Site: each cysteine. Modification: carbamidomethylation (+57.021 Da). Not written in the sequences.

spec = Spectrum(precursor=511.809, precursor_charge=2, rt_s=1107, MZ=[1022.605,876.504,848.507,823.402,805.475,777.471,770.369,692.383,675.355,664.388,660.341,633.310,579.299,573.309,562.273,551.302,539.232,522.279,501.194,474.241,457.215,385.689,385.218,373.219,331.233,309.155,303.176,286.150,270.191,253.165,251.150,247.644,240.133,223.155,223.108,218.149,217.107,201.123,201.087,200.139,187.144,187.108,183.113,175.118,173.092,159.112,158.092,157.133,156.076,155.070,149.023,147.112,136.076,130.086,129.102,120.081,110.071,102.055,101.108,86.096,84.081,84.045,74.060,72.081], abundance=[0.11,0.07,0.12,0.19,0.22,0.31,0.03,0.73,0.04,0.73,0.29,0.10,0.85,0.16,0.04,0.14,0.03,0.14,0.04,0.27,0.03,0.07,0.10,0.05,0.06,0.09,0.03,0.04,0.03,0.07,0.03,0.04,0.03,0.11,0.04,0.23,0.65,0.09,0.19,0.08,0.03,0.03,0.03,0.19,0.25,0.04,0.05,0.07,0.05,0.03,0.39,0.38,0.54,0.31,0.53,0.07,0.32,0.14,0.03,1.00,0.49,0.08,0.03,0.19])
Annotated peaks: 84.081 = imm. K-NH3, 86.096 = imm. L/I, 101.108 = imm. K, 110.071 = imm. H, 129.102 = y1-H2O, 130.086 = y1-NH3, 147.112 = y1, 200.139 = y2-H2O, 201.123 = y2-NH3, 218.149 = y2, 253.165 = b2-NH3, 270.191 = b2, 331.233 = y3, 385.218 = b3, 522.279 = b4, 551.302 = a5, 562.273 = b5-NH3, 579.299 = b5, 664.388 = a6, 675.355 = b6-NH3, 692.383 = b6, 777.471 = a7, 805.475 = b7, 848.507 = a8, 876.504 = b8, 1022.605 = p
Proposed peptide: LRDHGLLAK, probability 0.99
Modified residues: none | Molecular formula: C45H79N15O12 | Share of listed intensity explained: 60% | Bond coverage: 7 of 8 | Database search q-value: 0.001 | Order taken from the database: L1-R2

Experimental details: organism=Schistosoma mansoni. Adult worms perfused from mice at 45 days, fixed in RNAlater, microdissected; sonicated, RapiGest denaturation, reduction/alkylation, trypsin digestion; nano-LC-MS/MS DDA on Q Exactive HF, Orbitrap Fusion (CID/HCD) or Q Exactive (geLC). Conditions of this sample: material: male head; time: adult, 45 days after mouse infection; sex: male. The sample was digested using trypsin.